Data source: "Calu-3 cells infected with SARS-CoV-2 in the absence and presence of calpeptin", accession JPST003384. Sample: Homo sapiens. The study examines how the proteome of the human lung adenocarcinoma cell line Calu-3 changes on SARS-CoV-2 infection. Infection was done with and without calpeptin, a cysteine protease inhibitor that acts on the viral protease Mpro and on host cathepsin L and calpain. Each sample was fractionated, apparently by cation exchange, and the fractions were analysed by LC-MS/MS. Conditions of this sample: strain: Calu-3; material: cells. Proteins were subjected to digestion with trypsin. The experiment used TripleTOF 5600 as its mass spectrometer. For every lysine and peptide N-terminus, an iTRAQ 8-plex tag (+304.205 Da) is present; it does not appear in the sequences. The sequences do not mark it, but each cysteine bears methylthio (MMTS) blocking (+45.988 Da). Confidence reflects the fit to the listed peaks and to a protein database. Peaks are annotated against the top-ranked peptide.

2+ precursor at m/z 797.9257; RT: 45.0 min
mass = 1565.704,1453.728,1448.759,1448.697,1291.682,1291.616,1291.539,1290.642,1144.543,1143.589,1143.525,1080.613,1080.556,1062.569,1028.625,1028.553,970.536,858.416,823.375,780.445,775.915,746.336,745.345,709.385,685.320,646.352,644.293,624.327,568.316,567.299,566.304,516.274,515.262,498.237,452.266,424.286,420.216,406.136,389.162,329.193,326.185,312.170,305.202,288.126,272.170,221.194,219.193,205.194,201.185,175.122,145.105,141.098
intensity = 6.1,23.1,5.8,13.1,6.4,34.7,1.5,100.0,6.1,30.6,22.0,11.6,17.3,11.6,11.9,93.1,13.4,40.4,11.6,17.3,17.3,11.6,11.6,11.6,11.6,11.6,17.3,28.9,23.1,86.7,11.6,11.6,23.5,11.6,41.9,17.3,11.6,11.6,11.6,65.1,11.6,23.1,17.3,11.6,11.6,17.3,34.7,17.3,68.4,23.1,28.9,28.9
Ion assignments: 175.122 y_1, 272.170 y_2, 312.170 y_3-17, 329.193 y_3, 424.286 a_1, 498.237 y_5-17, 515.262 y_5, 567.299 b_2, 624.327 b_3, 644.293 y_6, 745.345 y_7, 858.416 y_8, 1028.553 y_10, 1062.569 b_7-18
Possible sequences: {"FDGILTEGEGPR": 0.99}
Modifications: only the fixed ones; Elemental formula: C63[13C]7H111N18[15N]O23; Calculated mass: 1593.8305 Da; Error: +4.0 ppm; Matched intensity: 38%; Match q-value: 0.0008; From protein: ERO1-like protein alpha (ERO1A, Q96HE7); Species: Homo sapiens